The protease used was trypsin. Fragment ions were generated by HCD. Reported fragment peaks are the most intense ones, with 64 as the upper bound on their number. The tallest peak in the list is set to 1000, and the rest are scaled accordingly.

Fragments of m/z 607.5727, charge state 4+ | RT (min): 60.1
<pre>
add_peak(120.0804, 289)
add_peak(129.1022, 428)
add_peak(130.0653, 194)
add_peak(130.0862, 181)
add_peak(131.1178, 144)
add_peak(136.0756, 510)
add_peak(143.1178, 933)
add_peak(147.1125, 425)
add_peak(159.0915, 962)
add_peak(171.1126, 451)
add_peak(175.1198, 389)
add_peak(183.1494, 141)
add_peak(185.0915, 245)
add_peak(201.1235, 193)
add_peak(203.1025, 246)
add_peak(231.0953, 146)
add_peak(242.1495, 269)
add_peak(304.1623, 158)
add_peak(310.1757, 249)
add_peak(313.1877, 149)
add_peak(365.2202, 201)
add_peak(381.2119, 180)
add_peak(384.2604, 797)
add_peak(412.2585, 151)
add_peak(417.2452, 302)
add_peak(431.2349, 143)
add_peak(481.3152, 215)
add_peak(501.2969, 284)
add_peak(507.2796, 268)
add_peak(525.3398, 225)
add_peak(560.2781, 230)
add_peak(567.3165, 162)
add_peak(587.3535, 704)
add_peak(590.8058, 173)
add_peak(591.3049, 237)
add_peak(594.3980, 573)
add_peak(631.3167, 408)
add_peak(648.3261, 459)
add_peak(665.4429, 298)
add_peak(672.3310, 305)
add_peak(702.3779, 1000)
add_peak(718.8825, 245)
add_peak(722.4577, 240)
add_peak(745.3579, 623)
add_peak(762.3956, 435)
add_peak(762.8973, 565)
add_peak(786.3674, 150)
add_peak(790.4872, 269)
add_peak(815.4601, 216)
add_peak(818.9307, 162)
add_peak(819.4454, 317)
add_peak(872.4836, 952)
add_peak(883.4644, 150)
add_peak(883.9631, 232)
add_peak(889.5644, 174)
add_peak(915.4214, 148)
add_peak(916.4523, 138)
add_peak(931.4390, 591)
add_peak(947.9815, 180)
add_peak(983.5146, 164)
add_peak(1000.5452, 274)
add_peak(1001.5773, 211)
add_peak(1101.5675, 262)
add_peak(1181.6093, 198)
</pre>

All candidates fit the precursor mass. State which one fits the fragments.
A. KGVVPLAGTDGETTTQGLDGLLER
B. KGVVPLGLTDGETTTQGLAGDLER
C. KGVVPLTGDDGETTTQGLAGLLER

A, namely KGVVPLAGTDGETTTQGLDGLLER.

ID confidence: confident
Marked peaks: {"y1": 175.12, "LAG internal": 242.15, "y2": 304.16, "b4": 384.26, "b9^2": 412.26, "y3": 417.25, "b5": 481.32, "y5": 587.35, "b6": 594.40, "b7": 665.44, "y6": 702.38, "b8": 722.46, "y7": 815.46, "y8": 872.48, "y9-NH3": 983.51, "y9": 1000.55}